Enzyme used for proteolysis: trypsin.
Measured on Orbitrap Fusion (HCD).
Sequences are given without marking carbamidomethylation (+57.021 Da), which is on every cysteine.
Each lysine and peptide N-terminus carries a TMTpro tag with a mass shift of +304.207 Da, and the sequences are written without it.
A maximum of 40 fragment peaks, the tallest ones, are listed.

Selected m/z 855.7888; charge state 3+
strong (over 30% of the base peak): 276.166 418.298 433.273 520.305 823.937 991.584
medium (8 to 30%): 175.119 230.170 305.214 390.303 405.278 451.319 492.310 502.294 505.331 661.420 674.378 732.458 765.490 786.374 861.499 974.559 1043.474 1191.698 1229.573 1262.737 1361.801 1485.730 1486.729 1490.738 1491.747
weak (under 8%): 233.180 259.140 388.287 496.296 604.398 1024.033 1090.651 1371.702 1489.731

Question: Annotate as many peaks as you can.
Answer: 451.319 is y1 +K, 765.490 is y4 +TGR, 991.584 is y6 +PE, 496.296 is y6(2+), 1090.651 is y7 +V, 1191.698 is y8 +T, 1262.737 is y9 +A, 1361.801 is y10 +V, 433.273 is b1 +Q, 520.305 is b2 +S, 674.378 is b4 +PG, 974.559 is y6-NH3, 502.294 is b2-H2O, 405.278 is a1, 492.310 is a2, 305.214 is whole tag

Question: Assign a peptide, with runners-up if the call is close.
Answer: QSPGPCGSEVATVPETGRK
Assignment confidence: very strong

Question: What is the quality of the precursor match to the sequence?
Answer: That is an error of -2.7 ppm, since the calculated m/z is 855.7911.